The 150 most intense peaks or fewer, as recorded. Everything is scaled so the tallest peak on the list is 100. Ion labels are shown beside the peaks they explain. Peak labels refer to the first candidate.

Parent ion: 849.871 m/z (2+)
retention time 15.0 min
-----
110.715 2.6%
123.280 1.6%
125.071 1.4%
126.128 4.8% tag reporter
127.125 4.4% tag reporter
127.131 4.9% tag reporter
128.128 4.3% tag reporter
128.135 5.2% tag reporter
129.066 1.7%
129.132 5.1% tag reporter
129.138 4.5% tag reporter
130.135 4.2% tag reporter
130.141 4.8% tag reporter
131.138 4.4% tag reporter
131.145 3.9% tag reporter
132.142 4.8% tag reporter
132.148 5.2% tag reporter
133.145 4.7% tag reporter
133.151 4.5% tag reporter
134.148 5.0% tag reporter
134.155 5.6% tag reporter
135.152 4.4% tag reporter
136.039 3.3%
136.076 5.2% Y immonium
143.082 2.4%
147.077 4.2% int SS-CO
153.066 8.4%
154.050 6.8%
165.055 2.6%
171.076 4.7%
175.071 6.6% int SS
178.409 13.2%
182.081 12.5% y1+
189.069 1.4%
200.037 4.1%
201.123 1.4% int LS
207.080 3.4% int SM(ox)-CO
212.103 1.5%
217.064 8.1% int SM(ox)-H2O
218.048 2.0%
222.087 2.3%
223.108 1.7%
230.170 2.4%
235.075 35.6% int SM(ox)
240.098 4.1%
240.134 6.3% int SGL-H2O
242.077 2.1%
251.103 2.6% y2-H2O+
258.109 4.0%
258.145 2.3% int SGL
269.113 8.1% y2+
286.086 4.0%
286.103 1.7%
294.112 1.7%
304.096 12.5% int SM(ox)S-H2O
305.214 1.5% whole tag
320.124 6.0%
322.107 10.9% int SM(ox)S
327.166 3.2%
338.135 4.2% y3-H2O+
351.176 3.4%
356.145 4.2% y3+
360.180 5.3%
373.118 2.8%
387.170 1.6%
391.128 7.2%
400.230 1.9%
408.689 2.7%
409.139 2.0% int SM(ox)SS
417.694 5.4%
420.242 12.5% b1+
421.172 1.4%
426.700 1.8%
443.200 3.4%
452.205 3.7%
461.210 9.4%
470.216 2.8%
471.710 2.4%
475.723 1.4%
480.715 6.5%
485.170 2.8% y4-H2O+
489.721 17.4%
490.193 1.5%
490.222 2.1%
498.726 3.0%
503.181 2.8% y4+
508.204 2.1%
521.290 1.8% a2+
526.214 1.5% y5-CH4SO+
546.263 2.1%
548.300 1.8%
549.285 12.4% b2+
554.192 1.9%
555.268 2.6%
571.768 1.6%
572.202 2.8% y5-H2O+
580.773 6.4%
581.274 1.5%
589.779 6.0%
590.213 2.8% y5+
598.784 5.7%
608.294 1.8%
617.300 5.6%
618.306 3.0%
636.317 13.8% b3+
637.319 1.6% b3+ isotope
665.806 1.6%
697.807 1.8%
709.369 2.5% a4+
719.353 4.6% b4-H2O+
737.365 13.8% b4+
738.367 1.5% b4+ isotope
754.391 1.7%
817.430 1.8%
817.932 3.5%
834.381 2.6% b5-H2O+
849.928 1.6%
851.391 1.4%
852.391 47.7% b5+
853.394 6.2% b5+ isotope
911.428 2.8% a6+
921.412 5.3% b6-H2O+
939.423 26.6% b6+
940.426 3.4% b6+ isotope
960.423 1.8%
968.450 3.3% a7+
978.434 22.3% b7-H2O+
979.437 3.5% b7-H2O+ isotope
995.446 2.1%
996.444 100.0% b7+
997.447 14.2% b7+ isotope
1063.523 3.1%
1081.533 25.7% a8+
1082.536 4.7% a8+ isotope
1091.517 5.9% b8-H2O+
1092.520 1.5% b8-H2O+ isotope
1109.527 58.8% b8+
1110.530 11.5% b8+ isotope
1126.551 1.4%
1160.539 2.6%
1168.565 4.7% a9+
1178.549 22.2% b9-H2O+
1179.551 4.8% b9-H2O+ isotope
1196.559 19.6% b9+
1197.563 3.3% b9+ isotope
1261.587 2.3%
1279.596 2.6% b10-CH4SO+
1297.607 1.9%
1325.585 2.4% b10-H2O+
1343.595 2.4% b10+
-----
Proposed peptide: (tmtpro)-DESTDSGLSM(ox)SSY
Conf.: 99%
Alternatives: none
Modifications: a TMTpro tag on the N-terminus and oxidation on M10
Monoisotopic mass: 1697.7263 Da
Backbone bonds with an ion: 12 of 12
Protein match: Transcriptional coactivator YAP1 (YAP1, P46937)
Protein positions: 395-407
Measured neutral mass: 1697.727 Da
Peptide ends: one end was not made by the enzyme
Order taken from the database: none

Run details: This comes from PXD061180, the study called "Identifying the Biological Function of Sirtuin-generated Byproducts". The origin of the sample is Homo sapiens. Enzyme: trypsin. Mass spectrometer Orbitrap Fusion Lumos, fragmentation HCD.